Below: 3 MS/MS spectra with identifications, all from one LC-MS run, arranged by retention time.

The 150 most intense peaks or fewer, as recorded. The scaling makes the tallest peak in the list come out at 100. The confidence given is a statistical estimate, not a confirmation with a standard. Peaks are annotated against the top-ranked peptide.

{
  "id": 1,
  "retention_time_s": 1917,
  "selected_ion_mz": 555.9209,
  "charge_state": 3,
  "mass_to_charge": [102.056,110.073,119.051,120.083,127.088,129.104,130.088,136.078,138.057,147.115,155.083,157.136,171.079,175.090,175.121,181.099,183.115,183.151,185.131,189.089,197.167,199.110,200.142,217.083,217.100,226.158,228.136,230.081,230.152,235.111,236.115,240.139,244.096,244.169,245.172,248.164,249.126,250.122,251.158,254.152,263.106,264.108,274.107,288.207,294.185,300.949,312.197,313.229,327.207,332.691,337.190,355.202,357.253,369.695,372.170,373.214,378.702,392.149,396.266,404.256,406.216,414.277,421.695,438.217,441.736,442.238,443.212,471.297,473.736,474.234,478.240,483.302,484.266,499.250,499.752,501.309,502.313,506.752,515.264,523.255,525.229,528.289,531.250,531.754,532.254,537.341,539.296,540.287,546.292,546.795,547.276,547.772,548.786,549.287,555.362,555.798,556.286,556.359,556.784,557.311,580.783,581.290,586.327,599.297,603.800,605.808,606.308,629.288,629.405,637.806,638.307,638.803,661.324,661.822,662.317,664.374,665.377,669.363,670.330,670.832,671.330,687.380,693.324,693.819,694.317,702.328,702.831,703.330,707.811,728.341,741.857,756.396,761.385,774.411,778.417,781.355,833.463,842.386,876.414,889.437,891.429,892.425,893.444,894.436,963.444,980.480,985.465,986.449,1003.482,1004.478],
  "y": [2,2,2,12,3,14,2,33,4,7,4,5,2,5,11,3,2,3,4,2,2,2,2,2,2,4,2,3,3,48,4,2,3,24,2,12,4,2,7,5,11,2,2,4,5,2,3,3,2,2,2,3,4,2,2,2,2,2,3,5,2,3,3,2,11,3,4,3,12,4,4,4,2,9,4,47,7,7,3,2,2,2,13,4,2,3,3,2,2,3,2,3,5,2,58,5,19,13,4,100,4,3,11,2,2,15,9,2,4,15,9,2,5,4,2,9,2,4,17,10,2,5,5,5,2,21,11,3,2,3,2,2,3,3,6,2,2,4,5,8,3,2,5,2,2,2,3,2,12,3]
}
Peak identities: [(235.111, "a(2)"), (702.328, "y(12)^2+"), (670.330, "y(12)-CH4SO^2+"), (637.806, "y(11)^2+"), (605.808, "y(11)-CH4SO^2+"), (531.250, "y(9)^2+"), (120.083, "Imm-F"), (473.736, "y(8)^2+"), (175.121, "y(1)"), (263.106, "b(2)"), (702.831, "y(12)^2+ 13C"), (441.736, "y(8)-CH4SO^2+"), (670.832, "y(12)-CH4SO^2+ 13C"), (499.250, "y(9)-CH4SO^2+"), (606.308, "y(11)-CH4SO^2+ 13C"), (638.307, "y(11)^2+ 13C"), (693.819, "y(12)-NH3^2+"), (548.786, "y(10)-CH4SO^2+"), (693.324, "y(12)-H2O^2+"), (531.754, "y(9)^2+ 13C"), (580.783, "y(10)^2+"), (474.234, "y(8)^2+ 13C"), (236.115, "a(2) 13C"), (499.752, "y(9)-CH4SO^2+ 13C"), (442.238, "y(8)-CH4SO^2+ 13C"), (581.290, "y(10)^2+ 13C"), (703.330, "y(12)^2+ 13C2"), (515.264, "y(4)"), (244.096, "int(DAG)"), (629.288, "y(11)-NH3^2+"), (392.149, "b(3)"), (438.217, "y(7)^2+"), (694.317, "y(12)-NH3^2+ 13C"), (671.330, "y(12)-CH4SO^2+ 13C2"), (638.803, "y(11)^2+ 13C2"), (102.056, "Imm-E"), (549.287, "y(10)-CH4SO^2+ 13C"), (406.216, "y(7)-CH4SO^2+"), (264.108, "b(2) 13C"), (532.254, "y(9)^2+ 13C2")]
Likeliest peptide: DFENVDAGM[Oxidation]RPNER [near certain, 99%]

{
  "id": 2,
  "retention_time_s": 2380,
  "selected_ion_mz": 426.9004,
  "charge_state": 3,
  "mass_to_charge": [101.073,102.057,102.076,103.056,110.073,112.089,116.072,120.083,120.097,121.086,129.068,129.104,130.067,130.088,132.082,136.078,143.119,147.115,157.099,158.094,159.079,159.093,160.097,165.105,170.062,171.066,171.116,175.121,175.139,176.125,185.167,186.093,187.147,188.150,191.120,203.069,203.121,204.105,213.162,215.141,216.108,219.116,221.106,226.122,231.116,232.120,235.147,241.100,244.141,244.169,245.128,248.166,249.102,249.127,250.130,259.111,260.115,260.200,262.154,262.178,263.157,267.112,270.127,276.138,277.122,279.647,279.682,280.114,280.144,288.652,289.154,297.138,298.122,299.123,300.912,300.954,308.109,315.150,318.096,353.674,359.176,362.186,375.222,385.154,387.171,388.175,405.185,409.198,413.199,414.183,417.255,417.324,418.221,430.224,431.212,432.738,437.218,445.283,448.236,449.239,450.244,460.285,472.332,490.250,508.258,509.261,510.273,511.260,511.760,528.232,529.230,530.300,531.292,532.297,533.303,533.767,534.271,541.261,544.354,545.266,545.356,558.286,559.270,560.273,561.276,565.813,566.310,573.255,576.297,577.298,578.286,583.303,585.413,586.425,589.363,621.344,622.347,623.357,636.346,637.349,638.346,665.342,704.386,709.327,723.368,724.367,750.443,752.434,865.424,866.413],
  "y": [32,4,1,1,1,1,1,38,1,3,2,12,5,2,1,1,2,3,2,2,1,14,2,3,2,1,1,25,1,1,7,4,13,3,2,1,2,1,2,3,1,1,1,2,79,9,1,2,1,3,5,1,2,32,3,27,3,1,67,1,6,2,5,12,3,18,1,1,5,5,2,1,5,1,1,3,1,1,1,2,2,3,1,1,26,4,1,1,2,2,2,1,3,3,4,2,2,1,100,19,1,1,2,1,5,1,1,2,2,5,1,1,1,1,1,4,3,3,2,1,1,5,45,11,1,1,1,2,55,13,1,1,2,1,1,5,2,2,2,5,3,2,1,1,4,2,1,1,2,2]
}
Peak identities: [(120.083, "Imm-F"), (175.121, "y(1)"), (185.167, "a(2)"), (508.258, "y(4)"), (621.344, "y(5)"), (533.767, "y(9)^2+"), (121.086, "Imm-F 13C"), (534.271, "y(9)^2+ 13C"), (158.094, "y(1)-NH3"), (432.738, "y(7)^2+"), (213.162, "b(2)"), (437.218, "y(3)"), (622.347, "y(5) 13C"), (176.125, "y(1) 13C"), (375.222, "y(6)^2+"), (490.250, "y(8)^2+"), (583.303, "y(10)^2+"), (509.261, "y(4) 13C"), (219.116, "y(3)^2+"), (112.089, "Imm-R-NH3")]
Likeliest peptide: LVSDDKLAFDR [very likely, 90%]

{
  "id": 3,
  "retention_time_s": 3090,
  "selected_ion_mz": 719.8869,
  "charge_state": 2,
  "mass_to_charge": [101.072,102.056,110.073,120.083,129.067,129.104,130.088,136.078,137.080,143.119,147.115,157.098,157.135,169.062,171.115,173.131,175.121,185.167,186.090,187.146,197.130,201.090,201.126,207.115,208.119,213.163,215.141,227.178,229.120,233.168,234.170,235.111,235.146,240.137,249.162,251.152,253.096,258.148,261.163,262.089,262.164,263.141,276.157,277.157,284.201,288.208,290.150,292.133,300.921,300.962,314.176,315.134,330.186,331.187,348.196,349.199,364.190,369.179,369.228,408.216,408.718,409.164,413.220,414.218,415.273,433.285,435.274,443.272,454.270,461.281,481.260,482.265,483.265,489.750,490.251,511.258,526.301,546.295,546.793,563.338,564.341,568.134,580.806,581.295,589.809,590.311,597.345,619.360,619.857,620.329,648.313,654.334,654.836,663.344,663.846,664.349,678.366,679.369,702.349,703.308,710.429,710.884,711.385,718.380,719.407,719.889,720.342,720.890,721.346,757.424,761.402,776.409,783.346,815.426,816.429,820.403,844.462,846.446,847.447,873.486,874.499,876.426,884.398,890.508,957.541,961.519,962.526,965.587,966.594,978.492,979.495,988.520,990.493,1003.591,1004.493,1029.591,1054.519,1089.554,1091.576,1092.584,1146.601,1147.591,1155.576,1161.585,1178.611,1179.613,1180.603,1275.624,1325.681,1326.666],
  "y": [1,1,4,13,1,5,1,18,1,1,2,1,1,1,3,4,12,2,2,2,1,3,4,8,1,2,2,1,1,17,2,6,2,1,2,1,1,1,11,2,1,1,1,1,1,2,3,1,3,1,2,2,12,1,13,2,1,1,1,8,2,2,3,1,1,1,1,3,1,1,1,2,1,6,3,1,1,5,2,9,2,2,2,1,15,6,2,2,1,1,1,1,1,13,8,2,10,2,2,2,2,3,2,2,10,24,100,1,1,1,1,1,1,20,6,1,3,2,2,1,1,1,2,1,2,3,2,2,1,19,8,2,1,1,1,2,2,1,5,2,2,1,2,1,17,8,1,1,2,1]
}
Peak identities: [(719.889, "precursor^2+"), (815.426, "y(6)"), (978.492, "y(7)"), (136.078, "Imm-Y"), (233.168, "a(2)"), (1178.611, "y(9)"), (589.809, "y(9)^2+"), (348.196, "b(3)"), (663.344, "y(10)^2+"), (120.083, "Imm-F"), (175.121, "y(1)"), (330.186, "b(3)-H2O"), (261.163, "b(2)"), (678.366, "y(5)"), (563.338, "y(4)"), (1179.613, "y(9) 13C"), (979.495, "y(7) 13C"), (663.846, "y(10)^2+ 13C"), (408.216, "y(6)^2+"), (590.311, "y(9)^2+ 13C"), (816.429, "y(6) 13C"), (489.750, "y(7)^2+"), (1091.576, "y(8)"), (546.295, "y(8)^2+"), (201.126, "int(SL)"), (110.073, "Imm-H"), (173.131, "int(SL-CO)"), (710.884, "precursor-H2O^2+"), (490.251, "y(7)^2+ 13C"), (443.272, "b(4)-H2O"), (1092.584, "y(8) 13C"), (408.718, "y(6)^2+ 13C"), (249.162, "int(LY-CO)"), (711.385, "precursor-H2O^2+ 13C"), (1325.681, "y(10)"), (679.369, "y(5) 13C"), (349.199, "b(3) 13C"), (580.806, "y(9)-H2O^2+"), (234.170, "a(2) 13C"), (546.793, "y(8)^2+ 13C"), (664.349, "y(10)^2+ 13C2"), (288.208, "y(2)"), (564.341, "y(4) 13C"), (277.157, "int(LY)"), (581.295, "y(9)-NH3^2+"), (364.190, "int(SLY)"), (137.080, "Imm-Y 13C"), (433.285, "a(4)"), (331.187, "b(3)-H2O 13C"), (435.274, "y(3)"), (511.258, "int(FSLY)"), (654.836, "y(10)-NH3^2+"), (101.072, "Imm-Q"), (1004.493, "b(8)"), (654.334, "y(10)-H2O^2+"), (461.281, "b(4)"), (262.164, "b(2) 13C"), (253.096, "int(HD)"), (761.402, "b(6)"), (414.218, "int(LYH)"), (1161.585, "y(9)-NH3")]
Likeliest peptide: IFSLYHDQFLR [near certain, 99%]
Probably mixed in: YAGQEVSFEGTDYLALHEK (3+), giving y(1) 147.115, b(2) 235.111, y(2) 276.157, b(3) 292.133, y(3) 413.220, y(5) 597.345, y(6) 710.429, y(8) 988.520, y(10) 1146.601

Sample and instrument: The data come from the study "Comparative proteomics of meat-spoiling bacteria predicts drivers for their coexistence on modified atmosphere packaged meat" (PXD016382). The sample: material: bacterial cells; medium: meat simulation medium; time: exponential growth phase. The sample was digested using trypsin. Acquisition details: instrument Q Exactive HF-X, fragmentation HCD.